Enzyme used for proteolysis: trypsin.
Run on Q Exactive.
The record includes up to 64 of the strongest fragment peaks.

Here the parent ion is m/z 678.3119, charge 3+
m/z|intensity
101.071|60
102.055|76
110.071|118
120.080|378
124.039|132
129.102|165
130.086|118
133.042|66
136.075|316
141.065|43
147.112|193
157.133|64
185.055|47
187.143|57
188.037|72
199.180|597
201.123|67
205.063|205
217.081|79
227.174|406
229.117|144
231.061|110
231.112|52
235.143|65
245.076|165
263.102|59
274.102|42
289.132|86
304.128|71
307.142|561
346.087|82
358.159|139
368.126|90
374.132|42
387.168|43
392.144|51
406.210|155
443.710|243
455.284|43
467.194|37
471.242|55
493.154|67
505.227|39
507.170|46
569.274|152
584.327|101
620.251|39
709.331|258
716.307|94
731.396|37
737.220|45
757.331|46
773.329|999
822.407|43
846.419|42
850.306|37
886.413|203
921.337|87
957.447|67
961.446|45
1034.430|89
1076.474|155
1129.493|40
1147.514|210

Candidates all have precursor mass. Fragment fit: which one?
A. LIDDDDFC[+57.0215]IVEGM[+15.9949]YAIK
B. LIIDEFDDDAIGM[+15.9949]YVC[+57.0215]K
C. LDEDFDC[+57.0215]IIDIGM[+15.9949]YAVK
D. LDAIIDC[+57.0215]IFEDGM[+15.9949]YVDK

B, peptide LIIDEFDDDAIGM[+15.9949]YVC[+57.0215]K. For the b and y ions, the match counts are 2 for A, 18 for B, 4 for C and 2 for D.

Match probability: 0.99
Matched peaks: {"102.06": "immonium E", "120.08": "immonium F", "129.10": "y1-18", "130.09": "y1-17", "133.04": "immonium C(cam)", "136.08": "immonium Y", "147.11": "y1", "199.18": "a2", "201.12": "int. ID-28", "205.06": "int. GM[+15.9949]", "217.08": "int. DE-28", "227.17": "b2", "229.12": "int. ID", "231.06": "int. DD", "245.08": "int. DE", "263.10": "int. FD", "289.13": "y2-18", "307.14": "y2", "346.09": "int. DDD", "358.16": "int. IDE", "368.13": "int. GM[+15.9949]Y", "374.13": "int. DEF-18", "387.17": "y6(2+)", "392.14": "int. DEF", "406.21": "y3", "443.71": "y7(2+)", "455.28": "b4", "467.19": "int. GM[+15.9949]YV", "471.24": "int. IIDE", "493.15": "int. FDDD", "505.23": "int. IDEF", "507.17": "int. DEFD", "569.27": "y4", "584.33": "b5", "709.33": "y6-64", "716.31": "y5", "731.40": "b6", "773.33": "y6", "846.42": "b7", "886.41": "y7", "957.45": "y8", "961.45": "b8", "1076.47": "b9", "1129.49": "b10-18", "1147.51": "b10"}